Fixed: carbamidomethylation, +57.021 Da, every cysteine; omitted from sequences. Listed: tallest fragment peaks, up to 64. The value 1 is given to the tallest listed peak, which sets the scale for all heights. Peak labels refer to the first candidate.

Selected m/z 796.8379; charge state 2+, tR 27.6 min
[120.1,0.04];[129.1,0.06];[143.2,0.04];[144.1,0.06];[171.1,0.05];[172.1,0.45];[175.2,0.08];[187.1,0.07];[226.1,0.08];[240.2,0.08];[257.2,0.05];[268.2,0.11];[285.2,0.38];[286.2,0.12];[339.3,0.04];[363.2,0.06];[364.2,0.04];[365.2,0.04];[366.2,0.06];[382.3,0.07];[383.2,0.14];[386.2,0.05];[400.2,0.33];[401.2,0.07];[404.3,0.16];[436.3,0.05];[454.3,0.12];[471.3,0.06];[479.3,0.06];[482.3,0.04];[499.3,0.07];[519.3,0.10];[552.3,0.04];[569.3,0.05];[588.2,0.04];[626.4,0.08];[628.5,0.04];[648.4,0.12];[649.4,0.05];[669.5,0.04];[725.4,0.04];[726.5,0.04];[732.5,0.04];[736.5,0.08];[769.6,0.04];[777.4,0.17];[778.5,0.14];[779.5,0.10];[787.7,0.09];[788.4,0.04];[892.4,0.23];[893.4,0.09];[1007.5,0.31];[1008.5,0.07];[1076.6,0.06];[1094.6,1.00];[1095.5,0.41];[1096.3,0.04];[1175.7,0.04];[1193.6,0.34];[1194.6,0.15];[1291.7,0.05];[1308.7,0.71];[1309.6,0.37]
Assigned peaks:
a2	144.1
b2	172.1
y1	175.2
a3	257.2
b3-17	268.2
b3	285.2
b4-18	382.3
b4-17	383.2
y3-18	386.2
b4	400.2
b4 iso1	401.2
y3	404.3
a5	471.3
b5-17	482.3
b5	499.3
y4	519.3
b6-17	569.3
y5	648.4
y5 iso1	649.4
y6	777.4
parent-18^2	787.7
y7	892.4
y7 iso1	893.4
y8	1007.5
y8 iso1	1008.5
y9-18	1076.6
y9	1094.6
y9 iso1	1095.5
y10-18	1175.7
y10	1193.6
y10 iso1	1194.6
y11-17	1291.7
y11	1308.7
y11 iso1	1309.6
Interpretation: NGIDVSDDEEDTQR
ID confidence: 0.99
Other possibilities: -
Precursor mass error: +0.9 ppm | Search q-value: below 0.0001 | Protein match: COPI associated protein (TGME49_267300, A0A125YXB7) | Residues: 230-243 | Order taken from the database: N1-G2, T12-Q13

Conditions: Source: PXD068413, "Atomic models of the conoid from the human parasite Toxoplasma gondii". This sample is of Toxoplasma gondii origin. Digestion of the proteins employed trypsin. The mass spectrometer used for acquisition was Orbitrap Eclipse. Fragments were measured at unit resolution, so match them within 0.5 m/z.